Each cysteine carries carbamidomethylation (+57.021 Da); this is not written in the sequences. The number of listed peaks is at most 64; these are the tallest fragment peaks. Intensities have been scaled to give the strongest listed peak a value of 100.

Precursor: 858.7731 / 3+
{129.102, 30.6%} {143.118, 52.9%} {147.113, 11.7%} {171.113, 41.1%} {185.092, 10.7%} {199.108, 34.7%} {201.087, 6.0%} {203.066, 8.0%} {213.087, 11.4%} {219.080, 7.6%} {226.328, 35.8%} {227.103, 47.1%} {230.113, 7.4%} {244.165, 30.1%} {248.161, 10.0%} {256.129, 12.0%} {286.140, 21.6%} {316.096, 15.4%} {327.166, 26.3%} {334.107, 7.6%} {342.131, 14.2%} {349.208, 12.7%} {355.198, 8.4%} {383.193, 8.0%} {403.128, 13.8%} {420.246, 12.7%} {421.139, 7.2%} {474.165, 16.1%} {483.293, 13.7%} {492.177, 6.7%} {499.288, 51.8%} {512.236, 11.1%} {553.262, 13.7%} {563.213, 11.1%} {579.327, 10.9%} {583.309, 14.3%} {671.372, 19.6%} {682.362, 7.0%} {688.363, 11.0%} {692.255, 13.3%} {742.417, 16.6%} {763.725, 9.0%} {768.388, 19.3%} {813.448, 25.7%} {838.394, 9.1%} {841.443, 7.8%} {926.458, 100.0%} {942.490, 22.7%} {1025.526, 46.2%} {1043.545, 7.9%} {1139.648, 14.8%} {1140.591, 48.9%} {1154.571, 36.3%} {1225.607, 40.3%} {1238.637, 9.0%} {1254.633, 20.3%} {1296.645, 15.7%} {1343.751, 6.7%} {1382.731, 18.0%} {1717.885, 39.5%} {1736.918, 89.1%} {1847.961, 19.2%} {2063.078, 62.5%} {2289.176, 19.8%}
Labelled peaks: y1 147.113, y2 244.165, y5 499.288, y7 671.372, y8 742.417, y9 813.448, y10 942.490, y11 1043.545, y12 1140.591, y13 1254.633, y14 1382.731, y18 1736.918, y21 2063.078, y23 2289.176, y23+++ 763.725, b2 171.113, b3 286.140, b4 383.193, b5 512.236, b8 838.394, y1-H2O 129.102, y11-H2O 1025.526, y19-NH3 1847.961, a2 143.118, a4 355.198, internal SP 185.092, internal PT 199.108, internal EA 201.087, internal DP 213.087, internal PE 227.103, internal TQ 230.113, internal PGT 256.129, internal PTQ 327.166, internal DPE 342.131, internal PGTVK 483.293, internal PEPTQ 553.262
Peptide matches:
1) GLDPEPTQPGTVKNPTEAATAPASPK - firm
Modified residues: none
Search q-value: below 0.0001
Taxon: Rattus norvegicus
Observed mass: 2573.297 Da
Probably mixed in: DSMSAAEVGTGQYATTK, 2+, precursor 858.89. Ions: b2 203.066, y2 248.161, b3 334.107, y3 349.208, y4 420.246, b4 421.139, b5 492.177, b6 563.213, y5 583.309, b7 692.255, y7 768.388, y9 926.458, y11 1154.571, y12 1225.607, y13 1296.645

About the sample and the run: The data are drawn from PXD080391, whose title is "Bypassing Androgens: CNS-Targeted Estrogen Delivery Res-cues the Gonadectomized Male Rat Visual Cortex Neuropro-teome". Sample: Rattus norvegicus. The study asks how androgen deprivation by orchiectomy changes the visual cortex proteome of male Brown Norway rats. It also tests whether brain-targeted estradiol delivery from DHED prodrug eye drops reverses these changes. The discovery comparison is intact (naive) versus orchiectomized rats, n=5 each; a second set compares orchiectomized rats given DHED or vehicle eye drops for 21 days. Conditions of this sample: strain: Brown Norway; material: visual cortex; treatment: orchiectomy. Protease for the digest: trypsin. Mass spectrometer: Orbitrap Exploris 480.